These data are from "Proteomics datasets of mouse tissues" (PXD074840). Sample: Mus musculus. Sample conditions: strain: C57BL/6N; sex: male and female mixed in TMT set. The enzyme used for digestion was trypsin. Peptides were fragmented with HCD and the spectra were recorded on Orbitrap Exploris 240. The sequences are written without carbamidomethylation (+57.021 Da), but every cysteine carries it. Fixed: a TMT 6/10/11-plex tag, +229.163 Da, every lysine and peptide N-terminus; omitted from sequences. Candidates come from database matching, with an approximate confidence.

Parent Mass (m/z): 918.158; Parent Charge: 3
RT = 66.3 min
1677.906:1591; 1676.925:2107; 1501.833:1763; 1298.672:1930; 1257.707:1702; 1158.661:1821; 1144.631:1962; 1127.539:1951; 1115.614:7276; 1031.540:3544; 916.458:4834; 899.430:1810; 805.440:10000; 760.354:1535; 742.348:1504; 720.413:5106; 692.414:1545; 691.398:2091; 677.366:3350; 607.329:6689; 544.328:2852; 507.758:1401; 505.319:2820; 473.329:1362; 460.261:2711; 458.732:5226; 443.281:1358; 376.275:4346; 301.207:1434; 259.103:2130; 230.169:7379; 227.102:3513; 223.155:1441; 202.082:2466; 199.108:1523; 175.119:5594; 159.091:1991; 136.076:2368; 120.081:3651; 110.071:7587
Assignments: 110.071 = H immonium, 120.081 = F immonium, 175.119 = y(1), 199.108 = int PE-CO, 227.102 = int PE, 230.169 = cleaved tag, 301.207 = b(1), 443.281 = b(3), 458.732 = y(8) 2+, 544.328 = b(4), 691.398 = b(5), 805.440 = b(6), 899.430 = y(8)-NH3, 916.458 = y(8), 1031.540 = b(8), 1127.539 = y(10)-NH3, 1257.707 = b(10)
First choice: AAATFNPELITHILDGSPENTRR
ID confidence: 90%
Other contenders: none close
PTMs: only the fixed ones | Matched intensity: 52% | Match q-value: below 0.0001 | Neutral mass: 2751.452 Da | Order taken from the database: P7-E8, T11-D15, G16-R22